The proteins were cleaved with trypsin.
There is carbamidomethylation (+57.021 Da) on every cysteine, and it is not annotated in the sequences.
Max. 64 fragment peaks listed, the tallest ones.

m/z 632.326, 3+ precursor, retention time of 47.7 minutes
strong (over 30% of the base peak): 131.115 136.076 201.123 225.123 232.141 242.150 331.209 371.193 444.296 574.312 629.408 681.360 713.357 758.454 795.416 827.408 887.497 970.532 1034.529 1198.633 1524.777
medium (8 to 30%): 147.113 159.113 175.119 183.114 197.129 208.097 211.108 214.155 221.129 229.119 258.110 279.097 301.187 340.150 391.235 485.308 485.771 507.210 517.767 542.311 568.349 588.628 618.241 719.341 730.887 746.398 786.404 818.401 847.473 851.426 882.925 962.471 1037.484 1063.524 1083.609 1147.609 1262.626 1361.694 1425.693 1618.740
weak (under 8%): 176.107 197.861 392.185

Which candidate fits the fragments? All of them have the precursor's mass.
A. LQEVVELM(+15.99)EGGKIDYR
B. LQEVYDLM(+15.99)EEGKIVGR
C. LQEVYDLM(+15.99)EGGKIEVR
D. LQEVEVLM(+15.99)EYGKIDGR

LQEVYDLM(+15.99)EEGKIVGR, choice B. In terms of matched b and y ions, the counts are 7 for A, 18 for B, 14 for C and 8 for D.

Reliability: 0.99
Peaks accounted for: 136.076 is immonium Y | 175.119 is y1 | 201.123 is int(EV-CO) | 211.108 is int(EV-H2O) | 214.155 is a2 | 225.123 is b2-NH3 | 229.119 is int(EV) | 232.141 is y2 | 242.150 is b2 | 258.110 is int(QE) | 279.097 is int(YD) | 331.209 is y3 | 371.193 is b3 | 392.185 is int(EVY) | 444.296 is y4 | 485.771 is y9-CH4SO²⁺ | 507.210 is int(EVYD) | 517.767 is y9²⁺ | 542.311 is y10-CH4SO²⁺ | 574.312 is y10²⁺ | 629.408 is y6 | 681.360 is y12-CH4SO²⁺ | 713.357 is y12²⁺ | 758.454 is y7 | 795.416 is y14-CH4SO²⁺ | 818.401 is y14-H2O²⁺ | 827.408 is y14²⁺ | 882.925 is y15-NH3²⁺ | 887.497 is y8 | 970.532 is y9-CH4SO | 1034.529 is y9 | 1083.609 is y10-CH4SO | 1147.609 is y10 | 1262.626 is y11 | 1425.693 is y12 | 1524.777 is y13